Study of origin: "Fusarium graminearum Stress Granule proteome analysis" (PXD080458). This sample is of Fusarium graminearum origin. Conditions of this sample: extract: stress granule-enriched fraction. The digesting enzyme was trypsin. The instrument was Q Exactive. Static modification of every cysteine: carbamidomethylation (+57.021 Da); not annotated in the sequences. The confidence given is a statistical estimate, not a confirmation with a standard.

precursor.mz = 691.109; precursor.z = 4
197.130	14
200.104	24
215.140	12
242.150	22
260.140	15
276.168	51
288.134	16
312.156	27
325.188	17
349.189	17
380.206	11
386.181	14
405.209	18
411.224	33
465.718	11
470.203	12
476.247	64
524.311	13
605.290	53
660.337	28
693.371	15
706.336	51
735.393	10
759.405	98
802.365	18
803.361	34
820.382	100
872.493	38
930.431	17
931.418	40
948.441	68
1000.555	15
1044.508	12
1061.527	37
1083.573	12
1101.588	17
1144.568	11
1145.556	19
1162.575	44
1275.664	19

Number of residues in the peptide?
The peptide is 24 residues long.

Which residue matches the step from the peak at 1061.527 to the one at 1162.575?
The residue matching the gap of 101.048 is threonine (T), residue mass 101.048.

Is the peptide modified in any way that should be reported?
No.

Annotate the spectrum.
820.382 → y7+
759.405 → b7+
948.441 → y8+
476.247 → y4+
605.290 → y5+
276.168 → y2+
706.336 → y6+
1162.575 → y10+
931.418 → y8-NH3+
872.493 → b8+
1061.527 → y9+
803.361 → y7-NH3+
411.224 → internal PVDV
660.337 → b6+
312.156 → internal PVD
200.104 → internal AQ
242.150 → internal IQ
1145.556 → y10-NH3+
1275.664 → y11+
802.365 → y7-H2O+
405.209 → y3+
1101.588 → b10+
930.431 → y8-H2O+
349.189 → b3+
288.134 → internal TW
260.140 → internal TW-CO
1000.555 → b9+
197.130 → internal PV
386.181 → internal WAQ
524.311 → internal PVDVI
215.140 → internal LT
1044.508 → y9-NH3+
1083.573 → b10-H2O+
380.206 → b7++
465.718 → y8-H2O++
1144.568 → y10-H2O+

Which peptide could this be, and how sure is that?
YGKPVDVIQTWAQLTLQNTEAETR (confidence 0.99)

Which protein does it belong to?
NADP-dependent oxidoreductase domain-containing protein (FUG_LOCUS145156, A0A4E9DQ27, Gibberella zeae), residues 426 to 449.

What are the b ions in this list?
b3, b6, b7, b8, b9 and b10.

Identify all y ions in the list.
y2, y3, y4, y5, y6, y7, y8, y9, y10 and y11.

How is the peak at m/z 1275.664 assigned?
Ion: y11+. m/z: 1275.664. Corresponds to the last 11 residues (LTLQNTEAETR), charge 1+.